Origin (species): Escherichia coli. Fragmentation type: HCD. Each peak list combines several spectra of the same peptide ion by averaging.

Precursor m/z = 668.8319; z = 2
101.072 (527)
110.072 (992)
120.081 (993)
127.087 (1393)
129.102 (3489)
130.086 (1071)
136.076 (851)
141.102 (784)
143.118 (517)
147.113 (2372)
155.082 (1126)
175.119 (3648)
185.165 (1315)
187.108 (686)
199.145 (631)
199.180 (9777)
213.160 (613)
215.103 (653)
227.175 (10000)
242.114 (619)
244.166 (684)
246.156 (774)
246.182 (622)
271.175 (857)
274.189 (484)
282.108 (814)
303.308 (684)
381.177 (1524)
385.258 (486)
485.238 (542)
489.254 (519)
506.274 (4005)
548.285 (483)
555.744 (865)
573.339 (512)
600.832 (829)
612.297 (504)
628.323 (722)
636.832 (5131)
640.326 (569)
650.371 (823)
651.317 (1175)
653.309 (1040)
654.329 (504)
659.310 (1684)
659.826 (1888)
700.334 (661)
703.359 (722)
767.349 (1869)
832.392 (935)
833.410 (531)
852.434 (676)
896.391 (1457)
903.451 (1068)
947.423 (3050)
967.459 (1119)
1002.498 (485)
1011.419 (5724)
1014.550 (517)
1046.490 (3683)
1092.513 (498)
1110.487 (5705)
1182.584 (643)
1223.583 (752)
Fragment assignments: F immonium at 120.08, a2 at 127.09, y1-H2O at 129.10, y1-NH3 at 130.09, y1 at 147.11, b2 at 155.08, b3 at 242.11, y2 at 246.18, b5 at 485.24, y9 2+ at 548.29, y5-CH4SO at 573.34, precursor-CH4SO 2+ at 636.83, y11 2+ at 640.33, precursor-H2O 2+ at 659.83, b7 at 700.33, y7 at 852.43, y8-CH4SO at 903.45, y8 at 967.46, y10 at 1182.58
Top hit: GPSKDNTPM[Oxidation]FVK
Chance of being right: 0.90
Chemical formula: C58H93N15O19S; Calculated mass: 1335.6493 Da; Bonds covered: 8 of 11; Protein's organism: Escherichia coli; Order not fixed by the main ion series: N6-T7, P8-F10
Apparently also in the isolation window: ILVDENM[Oxidation]PYAR (2+, m/z 668.83): y1 at 175.12, b2 at 227.18, y2 at 246.16, y4 at 506.27, y5 at 653.31, y6 at 767.35, y7 at 896.39, y8 at 1011.42, y9 at 1110.49, y10 at 1223.58